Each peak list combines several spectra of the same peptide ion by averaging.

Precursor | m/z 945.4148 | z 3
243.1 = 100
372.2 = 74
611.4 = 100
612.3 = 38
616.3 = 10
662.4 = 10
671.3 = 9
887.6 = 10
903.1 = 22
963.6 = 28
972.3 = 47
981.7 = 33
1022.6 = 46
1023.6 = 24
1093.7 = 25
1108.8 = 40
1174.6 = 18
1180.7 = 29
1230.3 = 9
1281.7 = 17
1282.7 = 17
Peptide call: LEEMSDAS[+79.9663]SSQGGGHTSAGSAPVPELPR
Confidence: speculative
Not ruled out: LEEMSDASS[+79.9663]SQGGGHTSAGSAPVPELPR - speculative; LEEMS[+79.9663]DASSSQGGGHTSAGSAPVPELPR - speculative; LEEMSDASSS[+79.9663]QGGGHTSAGSAPVPELPR - speculative
These differ only in where the modification sits.
Ion assignments, taking the likeliest candidate:
611.4 y5
243.1 b2
372.2 b3
1022.6 y10
612.3 y5 iso1
1180.7 y12
1093.7 y11
1023.6 y10 iso1
903.1 y19^2
1281.7 y13 or b27-H3PO4^2

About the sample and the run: The sample was prepared from Zea mays. The experiment used HCD for fragmentation. Low-resolution MS/MS; allow 0.5 m/z on fragment masses.